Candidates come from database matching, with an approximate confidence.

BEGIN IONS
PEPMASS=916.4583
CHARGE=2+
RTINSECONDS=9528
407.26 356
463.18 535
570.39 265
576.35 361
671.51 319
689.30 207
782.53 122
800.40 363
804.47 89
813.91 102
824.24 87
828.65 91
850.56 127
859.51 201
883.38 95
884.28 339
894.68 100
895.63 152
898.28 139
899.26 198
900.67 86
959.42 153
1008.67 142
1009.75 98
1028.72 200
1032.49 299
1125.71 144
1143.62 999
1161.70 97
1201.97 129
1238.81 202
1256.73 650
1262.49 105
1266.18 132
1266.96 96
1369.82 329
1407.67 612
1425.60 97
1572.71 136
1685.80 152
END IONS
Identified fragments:
y3 407.26
y4 570.39
y5 671.51
y6 800.40
y8 1028.72
y9 1143.62
y10 1256.73
y11 1369.82
y13^2 824.24
y14^2 859.51
b4 463.18
b5 576.35
b6 689.30
b7 804.47
b9 1032.49
b10 1161.70
b11 1262.49
b12 1425.60
b13 1572.71
b14 1685.80
y6-H2O 782.53
y14-H2O^2 850.56
b12-H2O 1407.67
Best hit: (carb)-AANYLLDDIETYFLK
Probability: 0.90
Competing matches: nothing close
Modified residues: carbamylation on the N-terminus
Elemental formula: C85H126N18O27
Mass error: -1.1 ppm
Bond coverage: 12 of 14
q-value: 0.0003
Residues whose order the peaks leave open: N3-Y4, D8-I9

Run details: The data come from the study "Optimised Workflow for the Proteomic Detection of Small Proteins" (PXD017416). In terms of species, the sample is from Bacillus subtilis subsp. subtilis str. 168. Recorded for this sample: strain: 168 trp+; material: cells; extract: Lys-C digest; method: LTQ Orbitrap Elite, CID. Fragmentation by CID. Fragment masses are of low resolution, good to about 0.5 m/z.